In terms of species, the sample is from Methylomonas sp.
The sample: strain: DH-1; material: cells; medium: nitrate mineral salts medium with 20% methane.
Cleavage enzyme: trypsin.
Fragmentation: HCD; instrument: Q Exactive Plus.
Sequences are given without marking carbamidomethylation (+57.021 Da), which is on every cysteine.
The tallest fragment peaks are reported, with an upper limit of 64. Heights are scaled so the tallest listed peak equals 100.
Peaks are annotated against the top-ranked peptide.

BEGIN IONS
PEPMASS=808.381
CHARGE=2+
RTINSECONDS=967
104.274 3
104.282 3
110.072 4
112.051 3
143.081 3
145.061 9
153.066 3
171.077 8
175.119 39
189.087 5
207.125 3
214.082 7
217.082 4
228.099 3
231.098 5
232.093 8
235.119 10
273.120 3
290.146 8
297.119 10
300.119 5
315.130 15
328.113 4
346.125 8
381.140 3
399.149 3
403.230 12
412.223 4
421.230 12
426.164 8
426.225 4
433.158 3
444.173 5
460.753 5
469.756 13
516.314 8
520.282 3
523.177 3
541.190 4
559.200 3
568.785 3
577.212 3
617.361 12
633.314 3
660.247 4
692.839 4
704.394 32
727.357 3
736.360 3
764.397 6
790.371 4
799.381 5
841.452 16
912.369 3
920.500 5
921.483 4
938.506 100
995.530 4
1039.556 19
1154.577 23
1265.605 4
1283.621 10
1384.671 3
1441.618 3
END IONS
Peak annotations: y1 175.119, y2 290.146, y3 403.230, y4 516.314, y5 617.361, y6 704.394, y7 841.452, y7 2+ 421.230, y8 938.506, y8 2+ 469.756, y9 1039.556, y9 2+ 520.282, y10 1154.577, y11 1283.621, y12 1384.671, y12 2+ 692.839, y13 2+ 736.360, b2 145.061, b3 232.093, b6 577.212, b9 912.369, y2-NH3 273.120, y7-H2O 2+ 412.223, y8-H2O 920.500, y8-NH3 921.483, y8-H2O 2+ 460.753, y10-H2O 2+ 568.785, y11-H2O 1265.605, y11-H2O 2+ 633.314, b3-H2O 214.082, b4-H2O 315.130, b5-H2O 444.173, b6-H2O 559.200, b7-H2O 660.247, precursor-H2O 2+ 799.381, int(ST-H2O) 171.077, int(ST) 189.087, int(PH-CO) 207.125, int(DT) 217.082, int(TE) 231.098, int(PH) 235.119, int(TED-H2O) 328.113, int(TED) 346.125, int(STED) 433.158, imm. H 110.072
Hits:
#1 SGSTEDTPHSTIIDR: 99%
Monoisotopic mass: 1614.7485 Da
Explained intensity: 86%
Bonds covered: 13 of 14
Protein match: 2-oxoglutarate dehydrogenase E1 component (sucA, A0A291IK60)
Location: 49-63
Observed mass: 1614.747 Da
Order not shown by the fragments: S1-G2